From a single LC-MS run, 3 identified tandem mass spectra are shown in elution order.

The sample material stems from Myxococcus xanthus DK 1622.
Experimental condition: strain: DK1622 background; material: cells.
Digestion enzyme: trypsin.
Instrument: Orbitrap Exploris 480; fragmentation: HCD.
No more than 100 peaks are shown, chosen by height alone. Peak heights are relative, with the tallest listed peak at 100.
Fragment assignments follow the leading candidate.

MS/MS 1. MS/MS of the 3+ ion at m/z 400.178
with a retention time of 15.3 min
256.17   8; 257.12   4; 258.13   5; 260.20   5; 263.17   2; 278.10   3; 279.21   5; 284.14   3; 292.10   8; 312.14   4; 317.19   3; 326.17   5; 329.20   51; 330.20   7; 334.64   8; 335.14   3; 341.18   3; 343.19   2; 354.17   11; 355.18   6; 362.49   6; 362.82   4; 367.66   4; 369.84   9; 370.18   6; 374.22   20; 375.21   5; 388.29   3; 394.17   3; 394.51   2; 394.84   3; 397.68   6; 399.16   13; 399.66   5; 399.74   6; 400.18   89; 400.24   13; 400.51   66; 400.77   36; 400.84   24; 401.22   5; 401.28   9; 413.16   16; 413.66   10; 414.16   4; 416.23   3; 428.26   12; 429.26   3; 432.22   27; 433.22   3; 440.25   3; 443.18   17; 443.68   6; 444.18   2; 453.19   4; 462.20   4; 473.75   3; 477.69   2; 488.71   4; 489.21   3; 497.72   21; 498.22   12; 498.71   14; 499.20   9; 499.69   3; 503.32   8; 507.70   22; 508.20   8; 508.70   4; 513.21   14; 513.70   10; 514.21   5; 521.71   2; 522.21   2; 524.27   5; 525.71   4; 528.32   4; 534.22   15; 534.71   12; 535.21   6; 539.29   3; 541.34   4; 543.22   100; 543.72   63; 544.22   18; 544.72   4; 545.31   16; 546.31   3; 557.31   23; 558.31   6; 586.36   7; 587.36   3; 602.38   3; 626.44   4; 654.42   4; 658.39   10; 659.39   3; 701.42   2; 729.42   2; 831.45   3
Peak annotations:
mz,ion
317.19,y_3+
374.22,y_4+
443.18,y_8++
507.70,y_9++
543.22,y_10++
362.49,y_10+++
534.22,y_10-H2O++
394.17,p-H2O+++
400.18,p+++
362.82,y_10+++ iso1
394.51,p-H2O+++ iso1
394.84,p-H2O+++ iso2
400.51,p+++ iso1
400.84,p+++ iso2
443.68,y_8++ iso1
444.18,y_8++ iso2
508.20,y_9++ iso1
508.70,y_9++ iso2
534.71,y_10-H2O++ iso1
543.72,y_10++ iso1
544.22,y_10++ iso2
544.72,y_10++ iso3
Candidate sequences: {"IAEAC[Carbamidomethyl]LEGAAR + a calcium ion in place of two protons (+37.947 Da) (site open)": "90%"}

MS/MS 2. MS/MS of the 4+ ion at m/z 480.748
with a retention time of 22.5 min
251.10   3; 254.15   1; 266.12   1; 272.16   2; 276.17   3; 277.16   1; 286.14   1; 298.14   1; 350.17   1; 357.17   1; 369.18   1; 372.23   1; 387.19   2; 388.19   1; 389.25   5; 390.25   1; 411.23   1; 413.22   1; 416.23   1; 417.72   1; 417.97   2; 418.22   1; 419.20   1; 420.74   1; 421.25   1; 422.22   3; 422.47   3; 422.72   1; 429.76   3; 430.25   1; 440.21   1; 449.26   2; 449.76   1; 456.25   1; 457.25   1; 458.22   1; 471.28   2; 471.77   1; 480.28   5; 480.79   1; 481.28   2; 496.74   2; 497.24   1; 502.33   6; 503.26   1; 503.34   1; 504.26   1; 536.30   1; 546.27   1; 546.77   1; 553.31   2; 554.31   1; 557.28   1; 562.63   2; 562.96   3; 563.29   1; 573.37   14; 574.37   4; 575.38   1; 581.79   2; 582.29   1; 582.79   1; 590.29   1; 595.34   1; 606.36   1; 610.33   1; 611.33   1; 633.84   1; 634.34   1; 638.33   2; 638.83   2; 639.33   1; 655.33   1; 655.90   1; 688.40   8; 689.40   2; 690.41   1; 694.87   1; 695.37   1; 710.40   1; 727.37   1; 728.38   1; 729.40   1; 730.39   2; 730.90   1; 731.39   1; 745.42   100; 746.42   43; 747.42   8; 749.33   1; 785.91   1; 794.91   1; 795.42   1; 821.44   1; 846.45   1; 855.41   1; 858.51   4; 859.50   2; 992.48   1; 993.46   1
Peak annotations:
mz,ion
416.23,y_4+
503.26,y_5+
590.29,y_6+
855.41,y_8+
992.48,y_9+
496.74,y_9++
546.27,y_10++
581.79,y_11++
638.33,y_12++
694.87,y_13++
730.39,y_14++
794.91,y_15++
562.63,y_16+++
422.22,y_16++++
419.20,y_8-H2O++
785.91,y_15-H2O++
422.47,y_16++++ iso1
422.72,y_16++++ iso2
497.24,y_9++ iso1
504.26,y_5+ iso1
546.77,y_10++ iso1
562.96,y_16+++ iso1
582.29,y_11++ iso1
582.79,y_11++ iso2
638.83,y_12++ iso1
639.33,y_12++ iso2
695.37,y_13++ iso1
730.90,y_14++ iso1
731.39,y_14++ iso2
795.42,y_15++ iso1
Candidate sequences: {"FSPEALLAVHQHSSGSPR": "90%"}
Modified residues: none; Backbone bonds with an ion: 12 of 17; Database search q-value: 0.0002; Order taken from the database: F1-S2, Q11-H12, G15-R18

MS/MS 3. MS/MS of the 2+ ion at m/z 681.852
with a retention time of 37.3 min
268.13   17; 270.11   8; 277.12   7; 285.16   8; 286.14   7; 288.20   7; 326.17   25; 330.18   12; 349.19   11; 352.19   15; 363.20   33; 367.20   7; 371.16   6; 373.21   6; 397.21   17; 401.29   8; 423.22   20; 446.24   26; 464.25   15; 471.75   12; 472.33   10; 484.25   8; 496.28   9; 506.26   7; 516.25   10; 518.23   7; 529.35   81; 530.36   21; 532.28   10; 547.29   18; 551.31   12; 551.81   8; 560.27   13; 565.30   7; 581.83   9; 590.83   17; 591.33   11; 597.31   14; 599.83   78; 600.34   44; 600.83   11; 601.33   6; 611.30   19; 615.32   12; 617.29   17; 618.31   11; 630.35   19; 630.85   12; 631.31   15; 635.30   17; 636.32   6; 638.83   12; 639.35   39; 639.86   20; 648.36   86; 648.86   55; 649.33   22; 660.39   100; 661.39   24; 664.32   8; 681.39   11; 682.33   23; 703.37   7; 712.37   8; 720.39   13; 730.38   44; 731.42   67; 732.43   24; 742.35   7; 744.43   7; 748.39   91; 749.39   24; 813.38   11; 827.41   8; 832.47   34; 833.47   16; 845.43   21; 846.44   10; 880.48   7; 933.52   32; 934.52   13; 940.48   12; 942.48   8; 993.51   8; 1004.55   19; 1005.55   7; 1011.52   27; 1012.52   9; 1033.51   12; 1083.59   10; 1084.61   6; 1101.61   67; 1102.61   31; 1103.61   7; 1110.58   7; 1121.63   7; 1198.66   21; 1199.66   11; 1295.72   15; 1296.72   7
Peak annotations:
mz,ion
352.19,y_3+
423.22,y_4+
748.39,y_7+
330.18,b_3+
615.32,b_6+
712.37,b_7+
940.48,b_9+
1011.52,b_10+
730.38,y_7-H2O+
597.31,b_6-H2O+
993.51,b_10-H2O+
749.39,y_7+ iso1
1012.52,b_10+ iso1
Candidate sequences: {"VVMPSTPLDAYGL": "85%"}
Modified residues: none; Backbone bonds with an ion: 5 of 12; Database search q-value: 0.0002; Order taken from the database: V1-M3, P4-T6, L8-D9, Y11-L13